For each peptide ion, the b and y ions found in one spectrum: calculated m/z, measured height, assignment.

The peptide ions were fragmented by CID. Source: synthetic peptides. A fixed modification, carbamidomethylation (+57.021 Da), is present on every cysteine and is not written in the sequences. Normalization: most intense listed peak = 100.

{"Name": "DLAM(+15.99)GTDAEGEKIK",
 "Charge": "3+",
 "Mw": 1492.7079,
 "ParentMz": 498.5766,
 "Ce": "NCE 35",
 "peakList": [[147.1128, 1, "y1"], [194.6496, 1, "y3^2+"], [229.1183, 12, "b2"], [259.1708, 1, "y4^2+"], [260.1969, 1, "y2"], [287.6816, 1, "y5^2+"], [300.1554, 3, "b3"], [352.2029, 1, "y6^2+"], [387.7214, 2, "y7^2+"], [388.2918, 1, "y3"], [445.2349, 2, "y8^2+"], [447.1908, 3, "b4"], [504.2122, 1, "b5"], [517.3344, 1, "y4"], [524.2695, 16, "y10^2+"], [597.7872, 25, "y11^2+"], [605.2599, 1, "b6"], [617.7664, 1, "b12^2+"], [633.3057, 100, "y12^2+"], [674.3085, 3, "b13^2+"], [689.8478, 1, "y13^2+"], [703.3985, 1, "y6"], [720.2869, 1, "b7"], [774.4356, 1, "y7"], [791.3240, 1, "b8"], [889.4625, 1, "y8"], [920.3666, 1, "b9"], [977.3881, 1, "b10"], [1047.5317, 1, "y10"], [1106.4307, 1, "b11"], [1234.5256, 1, "b12"]]}

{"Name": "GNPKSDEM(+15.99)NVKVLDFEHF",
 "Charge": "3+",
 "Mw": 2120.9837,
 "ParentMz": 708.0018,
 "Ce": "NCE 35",
 "peakList": [[199.1133, 1, "b4^2+"], [269.1244, 2, "b3"], [290.1317, 1, "y4^2+"], [300.1428, 2, "b6^2+"], [303.1452, 20, "y2"], [397.2194, 5, "b4"], [404.1872, 1, "y6^2+"], [432.1878, 5, "y3"], [438.1818, 3, "b8^2+"], [453.7214, 3, "y7^2+"], [484.2514, 4, "b5"], [495.2033, 5, "b9^2+"], [517.7689, 10, "y8^2+"], [544.7375, 11, "b10^2+"], [567.3031, 8, "y9^2+"], [579.2562, 47, "y4"], [599.2784, 14, "b6"], [608.7850, 9, "b11^2+"], [624.3246, 27, "y10^2+"], [694.2831, 20, "y5"], [714.8612, 4, "b13^2+"], [728.3210, 9, "b7"], [762.3636, 26, "y12^2+"], [772.3747, 83, "b14^2+"], [807.3672, 26, "y6"], [819.8771, 21, "y13^2+"], [845.9089, 8, "b15^2+"], [863.3931, 100, "y14^2+"], [875.3564, 5, "b8"], [906.4356, 31, "y7"], [910.4302, 71, "b16^2+"], [927.4406, 16, "y15^2+"], [975.9669, 48, "y16^2+"], [978.9597, 12, "b17^2+"], [989.3993, 7, "b9"], [1032.9884, 2, "y17^2+"], [1034.5305, 24, "y8"], [1088.4677, 18, "b10"], [1133.5990, 2, "y9"], [1216.5626, 3, "b11"], [1247.6418, 1, "y10"], [1315.6311, 1, "b12"], [1394.6772, 1, "y11"]]}

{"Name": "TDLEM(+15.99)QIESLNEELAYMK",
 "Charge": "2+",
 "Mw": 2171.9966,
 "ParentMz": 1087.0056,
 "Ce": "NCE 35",
 "peakList": [[441.2166, 16, "y3"], [459.2086, 4, "b4"], [512.2537, 14, "y4"], [599.2946, 1, "y10^2+"], [606.2440, 4, "b5"], [625.3378, 12, "y5"], [720.3580, 3, "y12^2+"], [734.3026, 13, "b6"], [754.3804, 9, "y6"], [784.3873, 3, "y13^2+"], [847.3866, 33, "b7"], [883.4230, 15, "y7"], [922.4263, 9, "y15^2+"], [976.4292, 28, "b8"], [978.9683, 8, "y16^2+"], [997.4659, 60, "y8"], [1063.4612, 12, "b9"], [1110.5499, 25, "y9"], [1176.5453, 16, "b10"], [1197.5820, 80, "y10"], [1290.5883, 5, "b11"], [1326.6246, 100, "y11"], [1419.6309, 6, "b12"], [1439.7086, 27, "y12"], [1548.6733, 6, "b13"], [1567.7672, 10, "y13"], [1661.7574, 13, "b14"], [1714.8026, 10, "y14"], [1732.7946, 10, "b15"], [1895.8579, 10, "b16"]]}

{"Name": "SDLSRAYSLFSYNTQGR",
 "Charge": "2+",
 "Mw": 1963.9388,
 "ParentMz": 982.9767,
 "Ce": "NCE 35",
 "peakList": [[316.1503, 2, "b3"], [360.1990, 5, "y3"], [403.1823, 3, "b4"], [461.2467, 11, "y4"], [497.2536, 2, "b9^2+"], [543.2723, 1, "y9^2+"], [559.2834, 29, "b5"], [575.2896, 17, "y5"], [614.3038, 3, "b11^2+"], [630.3206, 11, "b6"], [668.3200, 1, "y11^2+"], [738.3529, 28, "y6"], [781.8892, 18, "y13^2+"], [793.3839, 27, "b7"], [803.3808, 3, "b14^2+"], [825.3849, 100, "y7"], [825.4052, 100, "y14^2+"], [867.4101, 31, "b15^2+"], [880.4159, 16, "b8"], [939.4607, 15, "y16^2+"], [972.4534, 41, "y8"], [993.5000, 21, "b9"], [1085.5375, 46, "y9"], [1140.5684, 49, "b10"], [1172.5695, 92, "y10"], [1227.6005, 22, "b11"], [1335.6328, 65, "y11"], [1390.6637, 29, "b12"], [1406.6699, 88, "y12"], [1504.7067, 20, "b13"], [1562.7710, 4, "y13"], [1605.7544, 9, "b14"], [1649.8031, 1, "y14"], [1733.8130, 4, "b15"], [1762.8871, 3, "y15"], [1790.8344, 13, "b16"]]}

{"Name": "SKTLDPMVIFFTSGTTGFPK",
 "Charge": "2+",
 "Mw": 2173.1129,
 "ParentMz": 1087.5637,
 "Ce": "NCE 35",
 "peakList": [[391.2340, 1, "y3"], [430.2660, 2, "b4"], [448.2554, 2, "y4"], [545.2930, 31, "b5"], [549.3031, 5, "y5"], [595.2980, 3, "y11^2+"], [640.3414, 4, "b11^2+"], [642.3457, 4, "b6"], [650.3508, 1, "y6"], [651.8401, 3, "y12^2+"], [690.8652, 3, "b12^2+"], [701.3743, 1, "y13^2+"], [707.3723, 11, "y7"], [734.3812, 4, "b13^2+"], [762.8920, 1, "b14^2+"], [766.8945, 3, "y14^2+"], [773.3862, 6, "b7"], [794.4043, 12, "y8"], [815.4209, 2, "y15^2+"], [863.9396, 7, "b16^2+"], [872.4546, 16, "b8"], [872.9344, 16, "y16^2+"], [892.4504, 6, "b17^2+"], [895.4520, 10, "y9"], [929.4764, 7, "y17^2+"], [965.9846, 15, "b18^2+"], [985.5387, 22, "b9"], [1014.5110, 26, "b19^2+"], [1042.5204, 21, "y10"], [1132.6071, 9, "b10"], [1189.5887, 35, "y11"], [1279.6755, 6, "b11"], [1302.6729, 33, "y12"], [1380.7231, 5, "b12"], [1401.7413, 11, "y13"], [1467.7552, 11, "b13"], [1524.7767, 4, "b14"], [1532.7817, 3, "y14"], [1625.8243, 1, "b15"], [1629.8345, 100, "y15"], [1726.8721, 2, "b16"], [1744.8615, 8, "y16"], [1857.9456, 5, "y17"], [1930.9619, 9, "b18"]]}

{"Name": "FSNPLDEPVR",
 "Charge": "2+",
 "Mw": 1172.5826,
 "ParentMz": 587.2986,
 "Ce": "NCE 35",
 "peakList": [[175.1190, 8, "y1"], [235.1077, 7, "b2"], [274.1874, 1, "y2"], [308.1585, 1, "y5^2+"], [349.1506, 12, "b3"], [364.7005, 2, "y6^2+"], [371.2401, 23, "y3"], [413.2269, 17, "y7^2+"], [446.2034, 4, "b4"], [470.2484, 73, "y8^2+"], [500.2827, 75, "y4"], [513.7643, 5, "y9^2+"], [559.2875, 23, "b5"], [615.3097, 23, "y5"], [674.3144, 50, "b6"], [728.3937, 8, "y6"], [803.3570, 5, "b7"], [825.4465, 100, "y7"], [900.4098, 1, "b8"], [939.4894, 22, "y8"], [999.4782, 6, "b9"], [1026.5215, 4, "y9"]]}

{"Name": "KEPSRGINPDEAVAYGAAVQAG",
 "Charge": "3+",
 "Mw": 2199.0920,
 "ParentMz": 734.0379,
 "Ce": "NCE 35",
 "peakList": [[258.1448, 2, "b2"], [275.1350, 5, "y3"], [328.1797, 1, "b6^2+"], [355.1976, 1, "b3"], [374.2034, 2, "y4"], [441.7432, 2, "b8^2+"], [445.2405, 1, "y5"], [490.2696, 1, "b9^2+"], [516.2776, 1, "y6"], [547.7831, 2, "b10^2+"], [573.2991, 4, "y7"], [598.3307, 2, "b5"], [612.3044, 4, "b11^2+"], [647.8229, 7, "b12^2+"], [697.3572, 12, "b13^2+"], [736.3624, 1, "y8"], [768.4363, 1, "b7"], [807.3995, 4, "y9"], [814.4073, 20, "b15^2+"], [842.9181, 7, "b16^2+"], [878.4366, 25, "b17^2+"], [882.4792, 2, "b8"], [906.4680, 1, "y10"], [913.9552, 79, "b18^2+"], [923.4581, 1, "y19^2+"], [963.4894, 100, "b19^2+"], [971.9845, 2, "y20^2+"], [977.5051, 1, "y11"], [1027.5187, 92, "b20^2+"], [1036.5059, 1, "y21^2+"], [1094.5588, 1, "b10"], [1106.5476, 1, "y12"], [1221.5746, 1, "y13"], [1223.6014, 1, "b11"], [1294.6385, 1, "b12"], [1318.6273, 1, "y14"], [1432.6703, 1, "y15"]]}

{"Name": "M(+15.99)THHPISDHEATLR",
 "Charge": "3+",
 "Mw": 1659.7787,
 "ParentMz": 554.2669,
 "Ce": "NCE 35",
 "peakList": [[175.1190, 5, "y1"], [195.1290, 1, "y3^2+"], [249.0903, 7, "b2"], [262.1077, 1, "b4^2+"], [288.2030, 3, "y2"], [295.1689, 1, "y5^2+"], [310.6341, 1, "b5^2+"], [363.6983, 71, "y6^2+"], [367.1761, 3, "b6^2+"], [386.1493, 10, "b3"], [389.2507, 11, "y3"], [410.6922, 2, "b7^2+"], [421.2118, 8, "y7^2+"], [460.2878, 67, "y4"], [464.7278, 27, "y8^2+"], [468.2056, 17, "b8^2+"], [521.2698, 25, "y9^2+"], [523.2082, 48, "b4"], [536.7351, 42, "b9^2+"], [569.7962, 100, "y10^2+"], [589.3304, 61, "y5"], [601.2564, 22, "b10^2+"], [620.2609, 7, "b5"], [636.7750, 10, "b11^2+"], [638.3256, 53, "y11^2+"], [687.2988, 8, "b12^2+"], [706.8551, 40, "y12^2+"], [726.3893, 23, "y6"], [733.3450, 14, "b6"], [743.8408, 5, "b13^2+"], [757.3790, 7, "y13^2+"], [820.3770, 2, "b7"], [841.4163, 6, "y7"], [928.4483, 24, "y8"], [935.4040, 26, "b8"], [1041.5323, 5, "y9"], [1072.4629, 1, "b9"], [1138.5851, 12, "y10"], [1275.6440, 1, "y11"]]}

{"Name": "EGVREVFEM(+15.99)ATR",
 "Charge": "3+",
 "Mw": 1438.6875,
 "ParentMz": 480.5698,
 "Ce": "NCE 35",
 "peakList": [[174.1055, 1, "y3^2+"], [175.1190, 12, "y1"], [187.0713, 3, "b2"], [247.6232, 14, "y4^2+"], [276.1666, 28, "y2"], [286.1397, 3, "b3"], [286.1454, 3, "b5^2+"], [335.6796, 5, "b6^2+"], [347.2037, 50, "y3"], [385.6787, 100, "y6^2+"], [409.2138, 11, "b7^2+"], [435.2129, 10, "y7^2+"], [442.2408, 8, "b4"], [494.2391, 65, "y4"], [547.2527, 9, "b9^2+"], [571.2834, 3, "b5"], [577.7848, 10, "y9^2+"], [582.7713, 4, "b10^2+"], [623.2817, 73, "y5"], [627.3190, 6, "y10^2+"], [633.2952, 5, "b11^2+"], [655.8297, 6, "y11^2+"], [670.3519, 94, "b6"], [770.3502, 71, "y6"], [817.4203, 4, "b7"], [946.4629, 1, "b8"], [1164.5354, 1, "b10"]]}

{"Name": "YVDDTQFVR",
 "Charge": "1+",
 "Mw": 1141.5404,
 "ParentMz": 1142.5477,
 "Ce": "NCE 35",
 "peakList": [[378.1660, 1, "b3"], [421.2558, 1, "y3"], [493.1929, 1, "b4"], [549.3143, 3, "y4"], [594.2406, 2, "b5"], [650.3621, 100, "y5"], [722.2991, 2, "b6"], [765.3890, 62, "y6"], [869.3676, 3, "b7"], [880.4159, 4, "y7"], [968.4360, 1, "b8"], [979.4843, 2, "y8"]]}

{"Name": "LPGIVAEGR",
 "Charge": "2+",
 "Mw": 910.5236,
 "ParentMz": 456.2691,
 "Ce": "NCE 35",
 "peakList": [[175.1190, 3, "y1"], [211.1441, 11, "b2"], [216.6137, 1, "y4^2+"], [232.1404, 7, "y2"], [266.1479, 1, "y5^2+"], [268.1656, 9, "b3"], [322.6899, 1, "y6^2+"], [351.2007, 1, "y7^2+"], [361.1830, 4, "y3"], [381.2496, 12, "b4"], [399.7271, 100, "y8^2+"], [432.2201, 16, "y4"], [480.3181, 5, "b5"], [531.2885, 41, "y5"], [551.3552, 3, "b6"], [644.3726, 4, "y6"], [680.3978, 4, "b7"], [701.3940, 57, "y7"], [737.4192, 1, "b8"], [798.4468, 5, "y8"]]}

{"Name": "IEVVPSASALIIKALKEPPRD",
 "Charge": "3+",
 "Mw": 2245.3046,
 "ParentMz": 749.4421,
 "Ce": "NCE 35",
 "peakList": [[242.6293, 1, "y4^2+"], [243.1339, 9, "b2"], [290.1459, 1, "y2"], [307.1506, 1, "y5^2+"], [342.2024, 12, "b3"], [371.1981, 1, "y6^2+"], [387.1987, 1, "y3"], [427.7402, 1, "y7^2+"], [441.2708, 7, "b4"], [463.2587, 1, "y8^2+"], [484.2514, 3, "y4"], [527.3062, 1, "y9^2+"], [538.3235, 1, "b5"], [583.8482, 1, "y10^2+"], [613.2940, 2, "y5"], [625.3555, 1, "b6"], [640.3903, 1, "y11^2+"], [696.9267, 1, "b14^2+"], [696.9323, 1, "y12^2+"], [732.4509, 3, "y13^2+"], [741.3890, 2, "y6"], [753.4687, 1, "b15^2+"], [775.9669, 2, "y14^2+"], [783.4247, 1, "b8"], [811.4854, 1, "y15^2+"], [817.5162, 1, "b16^2+"], [854.4618, 1, "b9"], [854.4730, 1, "y7"], [855.0015, 4, "y16^2+"], [882.0375, 1, "b17^2+"], [903.5278, 100, "y17^2+"], [925.5101, 1, "y8"], [930.5638, 1, "b18^2+"], [953.0620, 30, "y18^2+"], [967.5459, 1, "b10"], [1002.5963, 63, "y19^2+"], [1053.6051, 1, "y9"], [1057.1407, 1, "b20^2+"], [1067.1176, 6, "y20^2+"], [1080.6299, 1, "b11"], [1166.6892, 1, "y10"], [1193.7140, 1, "b12"], [1279.7732, 1, "y11"], [1321.8090, 1, "b13"], [1392.8461, 1, "b14"], [1392.8573, 1, "y12"], [1505.9302, 1, "b15"], [1708.9956, 1, "y16"], [1905.1168, 1, "y18"]]}